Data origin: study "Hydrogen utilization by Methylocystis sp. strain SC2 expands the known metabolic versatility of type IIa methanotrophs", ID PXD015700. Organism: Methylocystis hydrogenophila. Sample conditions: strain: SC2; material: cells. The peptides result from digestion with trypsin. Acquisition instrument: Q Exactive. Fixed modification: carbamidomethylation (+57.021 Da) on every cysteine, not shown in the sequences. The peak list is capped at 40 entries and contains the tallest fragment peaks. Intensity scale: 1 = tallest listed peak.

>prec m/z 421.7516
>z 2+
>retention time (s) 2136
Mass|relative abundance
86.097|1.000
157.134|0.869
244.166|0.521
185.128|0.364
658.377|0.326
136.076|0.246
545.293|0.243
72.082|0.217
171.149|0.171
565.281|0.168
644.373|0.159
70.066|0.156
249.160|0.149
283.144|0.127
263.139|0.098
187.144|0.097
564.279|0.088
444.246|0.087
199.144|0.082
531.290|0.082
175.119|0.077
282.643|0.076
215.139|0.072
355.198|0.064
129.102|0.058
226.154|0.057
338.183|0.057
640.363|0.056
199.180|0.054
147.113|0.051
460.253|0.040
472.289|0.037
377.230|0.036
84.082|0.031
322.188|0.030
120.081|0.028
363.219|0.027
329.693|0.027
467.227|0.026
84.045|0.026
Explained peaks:
147.11 → y1
244.17 → y2
444.25 → y4
545.29 → y5
658.38 → y6
329.69 → y6^2
185.13 → b2
129.10 → y1-H2O
226.15 → y2-H2O
355.20 → y3-H2O
640.36 → y6-H2O
377.23 → y7-H2O^2
157.13 → a2
187.14 → internal LT-CO
215.14 → internal LT
70.07 → Imm-P
84.05 → Imm-E-H2O
84.08 → Imm-K-NH3
86.10 → Imm-L/I
Peptide matches:
1) ALLTAEPK (99%)
Modifications: none | Chemical formula: C38H67N9O12 | Theoretical neutral mass: 841.4909 Da | Error: -2.7 ppm | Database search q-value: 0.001 | Order not shown by the fragments: A1-L2, A5-E6